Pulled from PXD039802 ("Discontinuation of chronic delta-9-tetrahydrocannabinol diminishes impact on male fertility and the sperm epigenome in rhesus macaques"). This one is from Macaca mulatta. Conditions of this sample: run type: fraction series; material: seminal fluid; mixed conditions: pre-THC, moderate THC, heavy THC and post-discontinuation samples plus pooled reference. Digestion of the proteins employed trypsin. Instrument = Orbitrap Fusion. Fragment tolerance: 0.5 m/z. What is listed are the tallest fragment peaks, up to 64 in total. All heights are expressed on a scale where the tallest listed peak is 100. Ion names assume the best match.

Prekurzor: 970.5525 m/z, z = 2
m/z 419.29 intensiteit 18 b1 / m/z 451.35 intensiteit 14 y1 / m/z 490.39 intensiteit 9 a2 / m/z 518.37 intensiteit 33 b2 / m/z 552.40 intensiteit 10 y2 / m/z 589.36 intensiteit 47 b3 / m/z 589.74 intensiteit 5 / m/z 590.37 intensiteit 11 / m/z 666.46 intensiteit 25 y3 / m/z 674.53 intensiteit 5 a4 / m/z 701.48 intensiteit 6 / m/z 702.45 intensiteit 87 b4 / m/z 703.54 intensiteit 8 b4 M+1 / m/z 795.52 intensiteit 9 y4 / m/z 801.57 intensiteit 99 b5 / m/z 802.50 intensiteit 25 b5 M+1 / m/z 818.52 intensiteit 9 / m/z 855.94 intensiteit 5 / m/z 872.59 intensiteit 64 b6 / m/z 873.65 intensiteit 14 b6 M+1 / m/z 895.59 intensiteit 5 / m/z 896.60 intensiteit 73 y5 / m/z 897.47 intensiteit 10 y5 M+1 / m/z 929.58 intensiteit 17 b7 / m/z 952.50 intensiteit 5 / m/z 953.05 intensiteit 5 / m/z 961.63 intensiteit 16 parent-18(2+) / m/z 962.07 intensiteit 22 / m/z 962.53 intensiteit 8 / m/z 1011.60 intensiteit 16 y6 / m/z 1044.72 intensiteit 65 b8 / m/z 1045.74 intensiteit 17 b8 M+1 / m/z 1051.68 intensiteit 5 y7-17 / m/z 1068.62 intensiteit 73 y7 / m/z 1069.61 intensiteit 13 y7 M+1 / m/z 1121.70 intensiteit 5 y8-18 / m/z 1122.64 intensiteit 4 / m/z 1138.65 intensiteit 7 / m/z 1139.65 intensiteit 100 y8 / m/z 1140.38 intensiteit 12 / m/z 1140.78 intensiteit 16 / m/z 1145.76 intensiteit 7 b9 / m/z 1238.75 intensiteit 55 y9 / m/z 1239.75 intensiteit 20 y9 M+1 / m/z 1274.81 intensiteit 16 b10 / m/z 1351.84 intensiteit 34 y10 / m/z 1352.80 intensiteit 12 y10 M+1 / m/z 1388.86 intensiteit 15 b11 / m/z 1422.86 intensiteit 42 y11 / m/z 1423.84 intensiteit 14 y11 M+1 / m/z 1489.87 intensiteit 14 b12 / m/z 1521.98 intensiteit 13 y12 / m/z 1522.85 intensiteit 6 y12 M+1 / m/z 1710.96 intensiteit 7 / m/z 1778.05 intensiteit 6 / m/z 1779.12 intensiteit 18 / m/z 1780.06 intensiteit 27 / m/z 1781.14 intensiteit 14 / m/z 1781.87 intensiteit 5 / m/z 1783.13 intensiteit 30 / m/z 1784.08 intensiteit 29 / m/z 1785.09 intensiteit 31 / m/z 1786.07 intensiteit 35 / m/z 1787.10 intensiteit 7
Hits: {"[TMTpro]-NVALVAGDTENTK[TMTpro]": 0.99}
Mods: a TMTpro tag on the N-terminus and a TMTpro tag on K13
Elemental formula: C71[13C]14H144N18[15N]4O28
Error: +1.7 ppm
Share of listed intensity explained: 77%
Source protein: Extracellular matrix protein 1 (ECM1, A0A5K1UPK1)
Location: 533-545
Measured neutral mass: 1939.090 Da
Residues whose order the peaks leave open: none